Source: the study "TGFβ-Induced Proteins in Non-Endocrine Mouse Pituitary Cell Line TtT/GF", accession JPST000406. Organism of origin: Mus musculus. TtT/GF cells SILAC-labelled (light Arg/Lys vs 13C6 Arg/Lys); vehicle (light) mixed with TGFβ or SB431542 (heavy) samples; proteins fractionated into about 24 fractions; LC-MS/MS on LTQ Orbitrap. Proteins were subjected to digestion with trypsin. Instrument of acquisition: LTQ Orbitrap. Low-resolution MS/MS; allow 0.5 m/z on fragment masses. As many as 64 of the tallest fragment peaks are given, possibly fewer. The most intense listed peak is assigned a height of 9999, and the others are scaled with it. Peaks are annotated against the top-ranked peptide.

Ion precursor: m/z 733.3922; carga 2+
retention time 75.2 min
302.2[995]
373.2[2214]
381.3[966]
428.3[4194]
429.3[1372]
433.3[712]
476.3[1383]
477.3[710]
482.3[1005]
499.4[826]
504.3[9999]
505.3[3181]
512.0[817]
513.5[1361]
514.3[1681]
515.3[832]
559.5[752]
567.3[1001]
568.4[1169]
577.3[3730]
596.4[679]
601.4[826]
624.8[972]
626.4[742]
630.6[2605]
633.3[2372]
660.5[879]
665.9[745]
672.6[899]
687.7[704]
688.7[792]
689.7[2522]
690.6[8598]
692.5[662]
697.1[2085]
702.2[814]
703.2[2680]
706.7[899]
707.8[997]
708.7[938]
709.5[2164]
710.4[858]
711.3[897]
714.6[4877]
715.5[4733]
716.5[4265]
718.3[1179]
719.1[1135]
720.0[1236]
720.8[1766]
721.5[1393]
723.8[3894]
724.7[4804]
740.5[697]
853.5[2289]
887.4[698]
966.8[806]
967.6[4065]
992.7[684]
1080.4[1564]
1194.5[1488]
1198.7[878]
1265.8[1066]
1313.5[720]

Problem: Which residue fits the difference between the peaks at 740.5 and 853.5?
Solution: For a gap of 113.0, the match is leucine or isoleucine (L/I), with residue mass 113.1.

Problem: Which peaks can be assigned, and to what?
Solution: 381.3 [y3], 512.0 [y4], 626.4 [y5], 740.5 [y6], 853.5 [y7], 967.6 [y8], 1080.4 [y9], 1194.5 [y10], 1265.8 [y11], 633.3 [y11++], 499.4 [b5], 1198.7 [b11], 1313.5 [b12], 482.3 [b5-NH3], 596.4 [b6-NH3], 709.5 [b7-NH3], 724.7 [precursor-H2O++], 710.4 [b7-NH3 M+1]

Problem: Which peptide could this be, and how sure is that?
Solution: SLANLNLNNMLDK[Label:13C(6)]
Assignment confidence: very strong

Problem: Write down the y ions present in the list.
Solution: y3, y4, y5, y6, y7, y8, y9, y10 and y11.

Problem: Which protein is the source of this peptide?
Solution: mRNA decay activator protein ZFP36L2 (Zfp36l2, P23949), residues 21 to 33.

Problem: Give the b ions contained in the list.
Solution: b5, b11 and b12.

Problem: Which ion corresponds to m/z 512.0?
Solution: m/z 512.0 is identified as y4, representing the last 4 residues (MLDK), charge 1+.